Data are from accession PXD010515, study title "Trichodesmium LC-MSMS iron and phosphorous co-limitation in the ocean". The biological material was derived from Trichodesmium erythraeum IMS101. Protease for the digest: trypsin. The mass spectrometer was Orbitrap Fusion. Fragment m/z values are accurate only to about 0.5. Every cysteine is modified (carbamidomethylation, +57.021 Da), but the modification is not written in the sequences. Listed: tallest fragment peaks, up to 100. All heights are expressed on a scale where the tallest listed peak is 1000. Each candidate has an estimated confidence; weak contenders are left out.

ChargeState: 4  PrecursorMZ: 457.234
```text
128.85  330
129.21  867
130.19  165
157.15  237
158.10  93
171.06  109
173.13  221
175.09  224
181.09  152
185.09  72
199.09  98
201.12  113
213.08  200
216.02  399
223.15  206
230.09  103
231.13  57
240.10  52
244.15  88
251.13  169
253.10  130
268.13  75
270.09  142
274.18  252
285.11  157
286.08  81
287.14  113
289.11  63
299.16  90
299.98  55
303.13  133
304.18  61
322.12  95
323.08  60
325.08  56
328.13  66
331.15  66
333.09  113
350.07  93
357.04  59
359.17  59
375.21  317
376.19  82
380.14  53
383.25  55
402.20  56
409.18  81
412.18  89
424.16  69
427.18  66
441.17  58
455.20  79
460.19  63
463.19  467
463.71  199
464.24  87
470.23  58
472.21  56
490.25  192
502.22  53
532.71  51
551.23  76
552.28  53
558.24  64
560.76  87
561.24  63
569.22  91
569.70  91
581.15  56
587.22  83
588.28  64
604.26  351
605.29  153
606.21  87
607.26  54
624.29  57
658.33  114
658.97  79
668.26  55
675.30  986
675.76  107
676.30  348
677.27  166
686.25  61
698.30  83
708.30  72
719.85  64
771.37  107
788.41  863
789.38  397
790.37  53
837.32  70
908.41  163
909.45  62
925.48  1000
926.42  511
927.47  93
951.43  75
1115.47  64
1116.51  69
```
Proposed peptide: AGRFDETFIVM(ox)PPTTK
Reliability: 98%
PTMs: oxidation on M11
Calculated mass: 1824.9080 Da
Explained intensity: 20%
Backbone bonds with an ion: 7 of 15
Protein: Uncharacterized AAA domain-containing protein ycf46 (Tery_2214, Q112Y1)
Residues: 410-425
Species: Trichodesmium erythraeum
Matched peaks:
b2 or y1-H2O 129.21
b8 2+ 463.19
y7 789.38
b5 2+ 274.18
y3 2+ 175.09
b3 285.11
b6-H2O 658.33
y13 2+ or y7-H2O 771.37
y2-H2O 230.09
b10 2+ 569.22
y12 2+ 698.30
b3-NH3 268.13
y3-H2O 331.15
y7 13C 790.37